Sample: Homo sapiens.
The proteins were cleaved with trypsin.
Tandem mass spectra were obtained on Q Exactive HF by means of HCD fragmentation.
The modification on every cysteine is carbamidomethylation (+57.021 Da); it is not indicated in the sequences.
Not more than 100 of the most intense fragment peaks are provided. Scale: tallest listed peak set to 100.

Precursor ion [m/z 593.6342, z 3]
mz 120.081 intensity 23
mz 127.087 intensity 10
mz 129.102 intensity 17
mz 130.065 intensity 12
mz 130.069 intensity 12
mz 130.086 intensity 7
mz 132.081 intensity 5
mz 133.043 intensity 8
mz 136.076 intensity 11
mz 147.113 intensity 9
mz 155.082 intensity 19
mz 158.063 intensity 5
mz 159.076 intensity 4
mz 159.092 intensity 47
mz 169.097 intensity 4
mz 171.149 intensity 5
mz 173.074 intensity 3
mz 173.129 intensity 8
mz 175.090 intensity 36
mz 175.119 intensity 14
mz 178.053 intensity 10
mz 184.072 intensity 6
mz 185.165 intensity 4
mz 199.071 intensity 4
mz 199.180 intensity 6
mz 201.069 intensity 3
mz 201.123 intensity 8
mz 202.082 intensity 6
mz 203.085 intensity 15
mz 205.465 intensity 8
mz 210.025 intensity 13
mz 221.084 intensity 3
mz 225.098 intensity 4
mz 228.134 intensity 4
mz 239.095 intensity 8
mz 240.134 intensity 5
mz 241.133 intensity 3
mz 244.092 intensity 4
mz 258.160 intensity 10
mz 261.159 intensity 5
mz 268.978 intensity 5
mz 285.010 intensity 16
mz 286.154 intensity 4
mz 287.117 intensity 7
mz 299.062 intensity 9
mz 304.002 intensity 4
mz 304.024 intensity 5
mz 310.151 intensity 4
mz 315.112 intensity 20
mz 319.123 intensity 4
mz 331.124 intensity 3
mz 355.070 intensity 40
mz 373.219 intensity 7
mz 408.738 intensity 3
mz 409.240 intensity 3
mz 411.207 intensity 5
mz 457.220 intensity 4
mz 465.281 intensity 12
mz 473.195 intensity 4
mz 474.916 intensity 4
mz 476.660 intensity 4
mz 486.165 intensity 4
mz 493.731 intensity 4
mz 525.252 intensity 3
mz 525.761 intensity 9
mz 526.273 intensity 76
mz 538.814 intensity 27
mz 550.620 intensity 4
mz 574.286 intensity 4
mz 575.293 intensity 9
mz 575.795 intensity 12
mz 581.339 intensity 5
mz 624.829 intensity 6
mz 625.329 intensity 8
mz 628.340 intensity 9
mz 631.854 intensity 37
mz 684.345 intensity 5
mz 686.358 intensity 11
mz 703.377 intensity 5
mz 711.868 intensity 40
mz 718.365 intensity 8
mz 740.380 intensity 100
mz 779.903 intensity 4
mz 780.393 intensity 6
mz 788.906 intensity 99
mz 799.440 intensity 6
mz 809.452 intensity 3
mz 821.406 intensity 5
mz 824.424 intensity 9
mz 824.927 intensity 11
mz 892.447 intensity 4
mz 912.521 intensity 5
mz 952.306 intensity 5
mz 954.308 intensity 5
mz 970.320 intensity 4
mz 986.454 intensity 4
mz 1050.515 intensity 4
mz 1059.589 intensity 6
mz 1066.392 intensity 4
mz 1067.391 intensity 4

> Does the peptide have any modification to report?
None to report.

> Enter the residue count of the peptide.
The peptide has 15 residues.

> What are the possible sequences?
MAPGCWFLISSRPTR (firm, 99%)

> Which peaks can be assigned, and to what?
y1+	175.119
y3+	373.219
y6+	703.377
y7++	408.738
y8++	465.281
y9++	538.814
y10++	631.854
y11++	711.868
y12++	740.380
y13++	788.906
y13+++	526.273
y14++	824.424
b2+	203.085
y6-NH3+	686.358
y7-NH3+	799.440
y8-NH3+	912.521
y9-NH3+	1059.589
y13-H2O++	779.903
y13-NH3++	780.393
a2+	175.090
internal PG-CO	127.087
internal PG	155.082
internal AP	169.097
internal IS-CO	173.129
internal IS	201.123
internal FL	261.159
internal PGC	315.112
immonium F	120.081
immonium C(cam)	133.043
immonium W	159.092
y14++ isotope	824.927